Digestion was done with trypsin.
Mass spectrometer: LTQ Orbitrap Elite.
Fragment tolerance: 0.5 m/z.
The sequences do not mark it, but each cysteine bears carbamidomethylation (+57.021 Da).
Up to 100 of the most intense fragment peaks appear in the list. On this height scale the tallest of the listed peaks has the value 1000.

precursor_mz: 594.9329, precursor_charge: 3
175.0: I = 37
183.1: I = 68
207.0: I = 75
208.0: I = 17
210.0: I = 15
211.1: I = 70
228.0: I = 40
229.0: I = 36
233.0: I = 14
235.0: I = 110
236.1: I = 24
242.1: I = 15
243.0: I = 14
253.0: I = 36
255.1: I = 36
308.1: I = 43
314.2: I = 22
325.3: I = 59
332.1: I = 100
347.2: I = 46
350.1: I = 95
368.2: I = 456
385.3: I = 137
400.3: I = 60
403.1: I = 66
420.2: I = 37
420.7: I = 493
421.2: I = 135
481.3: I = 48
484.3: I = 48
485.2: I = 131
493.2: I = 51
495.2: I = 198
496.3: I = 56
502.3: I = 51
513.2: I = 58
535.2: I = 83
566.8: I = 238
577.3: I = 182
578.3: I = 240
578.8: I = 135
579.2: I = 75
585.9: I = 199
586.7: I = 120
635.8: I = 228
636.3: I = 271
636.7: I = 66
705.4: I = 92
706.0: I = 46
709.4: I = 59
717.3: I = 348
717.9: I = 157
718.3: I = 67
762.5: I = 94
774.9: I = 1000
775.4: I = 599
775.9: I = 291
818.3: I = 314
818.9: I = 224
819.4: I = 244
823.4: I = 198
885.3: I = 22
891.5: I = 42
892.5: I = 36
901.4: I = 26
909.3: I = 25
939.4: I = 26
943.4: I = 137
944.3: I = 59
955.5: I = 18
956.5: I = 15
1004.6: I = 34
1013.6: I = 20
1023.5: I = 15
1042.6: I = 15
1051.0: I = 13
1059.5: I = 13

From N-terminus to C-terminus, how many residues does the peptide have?
15 residues in total.

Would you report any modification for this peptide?
Nope.

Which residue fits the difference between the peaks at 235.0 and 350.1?
Observed 115.1, residue mass 115.0, matched to aspartate (D).

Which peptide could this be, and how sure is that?
FSDYNSNDFRTGGFR [secure]

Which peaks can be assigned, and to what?
175.0 (y1), 347.2 (y6^2), 420.7 (y7^2), 955.5 (y8), 535.2 (y9^2), 578.8 (y10^2), 635.8 (y11^2), 717.3 (y12^2), 774.9 (y13^2), 818.3 (y14^2), 235.0 (b2), 350.1 (b3), 513.2 (b4), 943.4 (b8), 823.4 (y7-17), 332.1 (b3-18), 495.2 (b4-18), 207.0 (a2), 485.2 (a4), 496.3 (b4-18 iso1), 944.3 (b8 iso1)

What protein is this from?
2,3,4,5-tetrahydropyridine-2,6-dicarboxylate N-succinyltransferase (dapD, A0A1E7YQ17), residues 90 to 104.

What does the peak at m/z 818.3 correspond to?
The peak at m/z 818.3 is y14^2: the last 14 residues (SDYNSNDFRTGGFR), charge 2+.

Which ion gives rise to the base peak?
The ion observed at m/z 774.9 is y13^2. It represents the last 13 residues (DYNSNDFRTGGFR), charge 2+.

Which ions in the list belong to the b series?
b2, b3, b4 and b8.